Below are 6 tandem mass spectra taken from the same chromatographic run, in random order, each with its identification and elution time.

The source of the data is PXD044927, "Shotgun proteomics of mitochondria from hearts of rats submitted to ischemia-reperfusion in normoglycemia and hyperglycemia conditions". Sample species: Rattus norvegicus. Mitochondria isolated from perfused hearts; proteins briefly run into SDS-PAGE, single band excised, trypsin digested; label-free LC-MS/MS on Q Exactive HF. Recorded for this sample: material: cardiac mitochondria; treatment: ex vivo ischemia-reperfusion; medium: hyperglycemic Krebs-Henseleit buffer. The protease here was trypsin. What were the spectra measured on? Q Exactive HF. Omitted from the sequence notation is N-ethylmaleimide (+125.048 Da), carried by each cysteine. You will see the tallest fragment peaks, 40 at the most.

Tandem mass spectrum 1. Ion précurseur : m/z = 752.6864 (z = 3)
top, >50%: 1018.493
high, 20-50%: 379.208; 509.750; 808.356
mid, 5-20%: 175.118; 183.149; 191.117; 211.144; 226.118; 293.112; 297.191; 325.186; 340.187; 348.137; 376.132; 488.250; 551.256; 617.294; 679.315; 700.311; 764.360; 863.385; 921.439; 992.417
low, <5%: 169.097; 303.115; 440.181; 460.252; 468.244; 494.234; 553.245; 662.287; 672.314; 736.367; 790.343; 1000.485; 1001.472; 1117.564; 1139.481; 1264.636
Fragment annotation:
y1 +R: 175.118
y3 +GF: 379.208
y4 +D: 494.234
y5 +G: 551.256
y6 +Q: 679.315
y7 +E: 808.356
y8 +L: 921.439
y9 +P: 1018.493
y9 2+: 509.750
y10 +V: 1117.564
y11 +F: 1264.636
b2 +FC: 376.132
b6: 700.311
b8 +YE: 992.417
b9 +F: 1139.481
y6-NH3: 662.287
y7-H2O: 790.343
y9-H2O: 1000.485
y9-NH3: 1001.472
a2: 348.137
a6: 672.314
PA internal: 169.097
PL-CO internal: 183.149
PL internal: 211.144
PAG internal: 226.118
YE internal: 293.112
PAGV internal: 325.186
PLE internal: 340.187
YEF internal: 440.181
PLEQ internal: 468.244
PAGVY internal: 488.250
PAGVYE internal: 617.294
Hits:
1. FCPAGVYEFVPLEQGDGFR (prob. 99%)
RT: 84.2 min

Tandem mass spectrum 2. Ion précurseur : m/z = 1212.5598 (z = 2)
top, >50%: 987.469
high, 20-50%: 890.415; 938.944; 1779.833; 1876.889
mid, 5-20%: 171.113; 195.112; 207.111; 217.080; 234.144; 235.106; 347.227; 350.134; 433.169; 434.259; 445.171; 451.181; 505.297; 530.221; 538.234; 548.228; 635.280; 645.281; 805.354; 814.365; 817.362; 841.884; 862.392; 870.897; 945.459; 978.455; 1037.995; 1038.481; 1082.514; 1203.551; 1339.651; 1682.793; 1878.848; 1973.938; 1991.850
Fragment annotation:
y2 +SK: 234.144
y3 +I: 347.227
y4 +S: 434.259
y5 +A: 505.297
y8 +NYY: 945.459
y9 +H: 1082.514
y11 +EK: 1339.651
y14 +PMD: 1682.793
y14 2+: 841.884
y15 +P: 1779.833
y15 2+: 890.415
y16 +P: 1876.889
y16 2+: 938.944
y17 +P: 1973.938
y17 2+: 987.469
y18 2+ +T: 1037.995
b2 +SF: 235.106
b3 +D: 350.134
b4 +T: 451.181
b5 +P: 548.228
b6 +P: 645.281
y17-H2O 2+: 978.455
b4-H2O: 433.169
b5-H2O: 530.221
a2: 207.111
prec-H2O 2+: 1203.551
PP internal: 195.112
DT internal: 217.080
PPPMD internal: 538.234
PPPPMD internal: 635.280
Hits:
1. SFDTPPPPMDEKHNYYASISK (prob. 99%)
RT: 44.1 min

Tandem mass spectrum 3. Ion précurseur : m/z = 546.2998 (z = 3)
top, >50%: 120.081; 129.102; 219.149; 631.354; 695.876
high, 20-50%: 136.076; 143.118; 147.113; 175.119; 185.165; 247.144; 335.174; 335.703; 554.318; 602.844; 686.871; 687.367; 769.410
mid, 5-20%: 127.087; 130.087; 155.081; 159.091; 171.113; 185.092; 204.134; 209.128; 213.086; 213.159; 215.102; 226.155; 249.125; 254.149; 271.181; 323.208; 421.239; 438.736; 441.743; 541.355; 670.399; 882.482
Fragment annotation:
y1 +R: 175.119
y4 +PLR: 541.355
y4 2+: 271.181
y5 +E: 670.399
y5 2+: 335.703
y7 +PD: 882.482
y7 2+: 441.743
y9 2+ +PK: 554.318
y10 2+ +P: 602.844
y11 2+ +G: 631.354
y11 3+: 421.239
y12 2+ +E: 695.876
y13 2+ +F: 769.410
b2 +VF: 247.144
y12-H2O 2+: 686.871
y12-NH3 2+: 687.367
a2: 219.149
GP-CO internal: 127.087
GP internal: 155.081
PD-CO internal: 185.092
PD internal: 213.086
PK internal: 226.155
PPK internal: 323.208
Imm-F: 120.081
Hits:
1. VFEGPPKPDEPLRR (prob. 99%)
RT: 28.0 min

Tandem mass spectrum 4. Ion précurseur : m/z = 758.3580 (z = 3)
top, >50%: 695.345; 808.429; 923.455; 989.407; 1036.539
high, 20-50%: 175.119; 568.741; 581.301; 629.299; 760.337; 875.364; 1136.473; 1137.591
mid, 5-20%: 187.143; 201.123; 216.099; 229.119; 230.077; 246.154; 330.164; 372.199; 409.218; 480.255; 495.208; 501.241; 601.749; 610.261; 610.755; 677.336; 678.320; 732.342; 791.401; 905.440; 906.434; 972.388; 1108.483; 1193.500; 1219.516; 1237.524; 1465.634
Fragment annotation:
y1 +R: 175.119
y2 +A: 246.154
y3 +Y: 409.218
y4 +A: 480.255
y5 +T: 581.301
y6 +N: 695.345
y7 +I: 808.429
y8 +D: 923.455
y9 +L: 1036.539
y10 +T: 1137.591
b3 +RSQ: 372.199
b4 +E: 501.241
b5 +Q: 629.299
b6 +M: 760.337
b7 +D: 875.364
b8 +N: 989.407
b8 2+: 495.208
b9 +F: 1136.473
b9 2+: 568.741
b10 +T: 1237.524
b12 +LD: 1465.634
y6-H2O: 677.336
y6-NH3: 678.320
y7-NH3: 791.401
y8-H2O: 905.440
y8-NH3: 906.434
b8-NH3: 972.388
b10-H2O: 1219.516
b10-H2O 2+: 610.261
b10-NH3 2+: 610.755
a6: 732.342
a9: 1108.483
LD-CO internal: 201.123
SQ internal: 216.099
LD internal: 229.119
DN internal: 230.077
TLD internal: 330.164
Hits:
1. RSQEQMDNFTLDINTAYAR (prob. 99%)
RT: 58.7 min

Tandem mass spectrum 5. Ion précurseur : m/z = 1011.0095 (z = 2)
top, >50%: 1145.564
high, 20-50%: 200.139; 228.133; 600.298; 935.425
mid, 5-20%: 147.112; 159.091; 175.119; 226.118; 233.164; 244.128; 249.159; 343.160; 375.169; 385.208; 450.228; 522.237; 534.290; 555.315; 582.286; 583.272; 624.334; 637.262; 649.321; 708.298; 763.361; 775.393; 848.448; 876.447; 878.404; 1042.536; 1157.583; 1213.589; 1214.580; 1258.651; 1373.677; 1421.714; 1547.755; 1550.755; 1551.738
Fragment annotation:
y1 +K: 147.112
y2 +C: 375.169
y3 +F: 522.237
y4 +D: 637.262
y5 +A: 708.298
y7 +GL: 878.404
y8 +G: 935.425
y10 +PI: 1145.564
y11 +L: 1258.651
y12 +Y: 1421.714
y13 +E: 1550.755
b2 +NL: 228.133
b3 +D: 343.160
b5 +KE: 600.298
b6 +Y: 763.361
b7 +L: 876.447
b5-H2O: 582.286
b5-NH3: 583.272
a2: 200.139
a7: 848.448
DK internal: 244.128
KEYL internal: 534.290
Hits:
1. NLDKEYLPIGGLADFCK (prob. 99%)
RT: 81.0 min

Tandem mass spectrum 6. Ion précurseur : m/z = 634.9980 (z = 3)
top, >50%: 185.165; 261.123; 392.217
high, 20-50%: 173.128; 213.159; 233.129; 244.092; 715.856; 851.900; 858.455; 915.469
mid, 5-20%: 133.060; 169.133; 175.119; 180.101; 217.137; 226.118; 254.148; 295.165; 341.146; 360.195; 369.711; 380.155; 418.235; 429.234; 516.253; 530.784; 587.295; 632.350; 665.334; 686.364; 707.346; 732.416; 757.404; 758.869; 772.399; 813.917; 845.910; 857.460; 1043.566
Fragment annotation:
y1 +R: 175.119
y3 +IC: 516.253
y4 +A: 587.295
y5 +V: 686.364
y6 +A: 757.404
y7 +T: 858.455
y8 +G: 915.469
y9 +K: 1043.566
y12 2+ +GDN: 665.334
y13 2+ +T: 715.856
y14 2+ +I: 772.399
y15 2+ +M(+15.99): 845.910
b2 +VI: 213.159
b3 +M(+15.99): 360.195
y13-NH3 2+: 707.346
y15-CH4SO 2+: 813.917
a2: 185.165
Hits:
1. VIM(+15.99)ITGDNKGTAVAICR (prob. 99%)
RT: 50.4 min